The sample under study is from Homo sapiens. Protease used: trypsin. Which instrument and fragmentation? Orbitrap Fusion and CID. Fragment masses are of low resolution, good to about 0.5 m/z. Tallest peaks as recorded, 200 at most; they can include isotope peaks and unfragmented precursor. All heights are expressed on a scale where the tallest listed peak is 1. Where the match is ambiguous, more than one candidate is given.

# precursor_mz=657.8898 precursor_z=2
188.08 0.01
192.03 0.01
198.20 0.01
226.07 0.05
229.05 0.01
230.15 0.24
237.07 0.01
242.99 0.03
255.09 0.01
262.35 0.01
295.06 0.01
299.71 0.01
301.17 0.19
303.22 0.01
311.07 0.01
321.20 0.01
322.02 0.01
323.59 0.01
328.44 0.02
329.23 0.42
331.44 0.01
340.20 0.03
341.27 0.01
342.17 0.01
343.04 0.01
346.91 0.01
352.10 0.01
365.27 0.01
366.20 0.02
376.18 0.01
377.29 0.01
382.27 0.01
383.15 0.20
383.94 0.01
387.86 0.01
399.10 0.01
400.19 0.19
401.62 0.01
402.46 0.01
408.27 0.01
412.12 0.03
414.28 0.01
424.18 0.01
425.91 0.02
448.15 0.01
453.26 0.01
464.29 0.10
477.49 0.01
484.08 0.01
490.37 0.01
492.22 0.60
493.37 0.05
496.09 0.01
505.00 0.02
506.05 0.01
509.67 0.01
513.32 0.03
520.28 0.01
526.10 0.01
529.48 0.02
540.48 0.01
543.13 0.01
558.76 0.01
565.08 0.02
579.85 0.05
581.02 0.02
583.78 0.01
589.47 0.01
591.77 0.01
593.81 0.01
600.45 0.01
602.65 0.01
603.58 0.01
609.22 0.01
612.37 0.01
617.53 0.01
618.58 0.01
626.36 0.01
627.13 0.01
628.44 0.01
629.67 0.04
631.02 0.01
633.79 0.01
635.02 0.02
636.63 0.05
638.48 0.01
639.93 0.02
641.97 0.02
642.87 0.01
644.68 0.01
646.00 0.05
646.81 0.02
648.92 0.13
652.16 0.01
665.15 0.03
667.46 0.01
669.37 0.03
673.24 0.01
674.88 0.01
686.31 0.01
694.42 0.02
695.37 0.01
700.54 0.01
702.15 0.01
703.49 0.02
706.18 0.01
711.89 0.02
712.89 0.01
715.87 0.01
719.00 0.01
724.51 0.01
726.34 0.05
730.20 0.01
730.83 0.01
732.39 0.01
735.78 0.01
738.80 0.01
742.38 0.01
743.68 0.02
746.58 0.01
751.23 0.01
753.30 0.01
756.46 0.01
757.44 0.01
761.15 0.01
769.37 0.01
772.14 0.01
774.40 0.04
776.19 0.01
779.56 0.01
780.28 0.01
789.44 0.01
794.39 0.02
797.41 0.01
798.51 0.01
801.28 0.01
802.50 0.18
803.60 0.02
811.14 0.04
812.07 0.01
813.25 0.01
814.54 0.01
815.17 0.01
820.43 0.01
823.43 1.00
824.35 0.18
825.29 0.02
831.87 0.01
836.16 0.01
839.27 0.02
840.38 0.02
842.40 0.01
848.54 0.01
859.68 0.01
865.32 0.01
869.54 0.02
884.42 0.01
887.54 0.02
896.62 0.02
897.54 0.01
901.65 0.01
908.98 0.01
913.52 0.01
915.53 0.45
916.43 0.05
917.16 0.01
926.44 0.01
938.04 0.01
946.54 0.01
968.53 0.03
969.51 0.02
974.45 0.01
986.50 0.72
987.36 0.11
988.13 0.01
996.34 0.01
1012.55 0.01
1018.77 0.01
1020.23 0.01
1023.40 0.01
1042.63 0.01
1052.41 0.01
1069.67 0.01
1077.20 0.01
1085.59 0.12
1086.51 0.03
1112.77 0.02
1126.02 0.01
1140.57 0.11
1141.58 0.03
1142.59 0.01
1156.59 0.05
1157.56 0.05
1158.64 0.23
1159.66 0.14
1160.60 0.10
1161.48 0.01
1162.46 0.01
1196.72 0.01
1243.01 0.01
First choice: [TMT6plex]-VYPGGVLPGAR
Probability correct: 99%
Precursor error: -0.6 ppm; Bond coverage: 8 of 10; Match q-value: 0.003; From protein: Elastin (ELN, P15502); Protein's organism: Homo sapiens; Observed mass: 1313.765 Da; Peptide ends: one end was not made by the enzyme
Peaks accounted for:
- a1, 301.17
- b1, 329.23
- y4-NH3, 383.15
- y4, 400.19
- y9++, 412.12
- a2, 464.29
- b2, 492.22
- b2 M+1, 493.37
- y5, 513.32
- prec-H2O++, 648.92
- y7, 669.37
- b5, 703.49
- y8, 726.34
- a6, 774.40
- b6, 802.50
- b6 M+1, 803.60
- y9, 823.43
- y9 M+1, 824.35
- b7, 915.53
- b7 M+1, 916.43
- y10-H2O, 968.53
- y10-H2O M+1, 969.51
- y10, 986.50
- y10 M+1, 987.36
- b10, 1140.57
- b10 M+1, 1141.58